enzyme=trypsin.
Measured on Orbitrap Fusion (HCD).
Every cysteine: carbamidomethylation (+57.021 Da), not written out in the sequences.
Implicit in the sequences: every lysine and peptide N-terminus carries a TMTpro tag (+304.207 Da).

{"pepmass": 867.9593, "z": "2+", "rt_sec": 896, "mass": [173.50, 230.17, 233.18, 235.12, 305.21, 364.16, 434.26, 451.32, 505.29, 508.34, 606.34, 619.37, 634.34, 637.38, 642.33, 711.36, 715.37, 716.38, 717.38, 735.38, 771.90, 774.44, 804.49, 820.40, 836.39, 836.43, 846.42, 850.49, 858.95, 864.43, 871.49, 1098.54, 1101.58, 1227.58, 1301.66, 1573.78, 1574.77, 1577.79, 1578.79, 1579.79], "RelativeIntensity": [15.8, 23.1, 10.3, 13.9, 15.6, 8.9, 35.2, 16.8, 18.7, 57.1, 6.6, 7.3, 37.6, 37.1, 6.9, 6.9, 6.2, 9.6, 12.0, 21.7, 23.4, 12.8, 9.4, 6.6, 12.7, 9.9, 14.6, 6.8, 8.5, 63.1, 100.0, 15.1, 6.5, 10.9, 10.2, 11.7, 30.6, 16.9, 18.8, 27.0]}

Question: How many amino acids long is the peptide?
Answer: 10 residues.

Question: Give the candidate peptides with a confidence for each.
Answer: EAETEPHEGK - firm, 99%

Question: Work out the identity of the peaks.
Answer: 235.12: int. PH, 305.21: tag ion, 364.16: int. EPH, 434.26: b1, 451.32: y1, 505.29: b2, 508.34: y2, 606.34: a3, 619.37: y3-H2O, 634.34: b3, 637.38: y3, 642.33: y9-H2O(2+), 717.38: b4-H2O, 735.38: b4, 774.44: y4, 836.43: a5, 846.42: b5-H2O, 858.95: prec-H2O(2+), 864.43: b5, 871.49: y5, 1098.54: b7, 1101.58: y7, 1227.58: b8, 1301.66: y9

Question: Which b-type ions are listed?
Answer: b1, b2, b3, b4, b5, b7 and b8.